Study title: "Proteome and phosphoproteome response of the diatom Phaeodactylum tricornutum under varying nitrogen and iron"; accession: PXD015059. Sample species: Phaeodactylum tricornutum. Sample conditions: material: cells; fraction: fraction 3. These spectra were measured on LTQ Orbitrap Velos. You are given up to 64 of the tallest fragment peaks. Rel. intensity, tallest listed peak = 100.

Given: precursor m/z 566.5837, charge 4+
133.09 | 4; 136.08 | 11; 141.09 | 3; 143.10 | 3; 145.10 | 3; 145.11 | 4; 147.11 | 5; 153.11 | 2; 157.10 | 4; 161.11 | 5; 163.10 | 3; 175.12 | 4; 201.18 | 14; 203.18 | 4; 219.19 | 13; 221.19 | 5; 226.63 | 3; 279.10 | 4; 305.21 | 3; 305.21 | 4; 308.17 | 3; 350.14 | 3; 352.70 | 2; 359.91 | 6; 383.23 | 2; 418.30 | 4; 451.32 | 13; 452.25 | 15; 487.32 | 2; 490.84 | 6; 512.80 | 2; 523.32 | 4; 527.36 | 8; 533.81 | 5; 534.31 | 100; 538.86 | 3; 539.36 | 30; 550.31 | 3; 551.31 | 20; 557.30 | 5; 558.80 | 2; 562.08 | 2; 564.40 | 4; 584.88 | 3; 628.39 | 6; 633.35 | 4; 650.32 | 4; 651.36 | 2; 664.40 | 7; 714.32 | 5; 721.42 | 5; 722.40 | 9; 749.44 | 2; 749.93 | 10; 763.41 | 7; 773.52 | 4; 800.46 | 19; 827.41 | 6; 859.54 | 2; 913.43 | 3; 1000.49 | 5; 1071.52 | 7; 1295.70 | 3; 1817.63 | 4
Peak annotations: b2 = 551.31, y10(2+) = 800.46, b1 = 452.25, y1 = 451.32, y9(2+) = 749.93, y4(2+) = 527.36, b3 = 664.40, y6(2+) = 628.39, y8(2+) = 721.42, y2 = 564.40, a2 = 523.32, tag ion = 305.21, y5(2+) = 584.88, p-H2O(4+) = 562.08, b2-CH4SO = 487.32
Best candidate: (+304.21)-M(+15.99)VLTGGESDGK(+304.21)LK(+304.21) (99%)
PTMs: an iTRAQ 8-plex tag on the N-terminus, oxidation on M1, an iTRAQ 8-plex tag on K11 and an iTRAQ 8-plex tag on K13 | Chemical formula: C77[13C]21H171N24[15N]3O30S | Calculated monoisotopic mass: 2262.3021 Da | Mass error: +1.6 ppm | Explained intensity: 26% | Cleavages seen: 10 of 12 | Observed mass: 2262.306 Da | Order taken from the database: G6-E7, G10-K11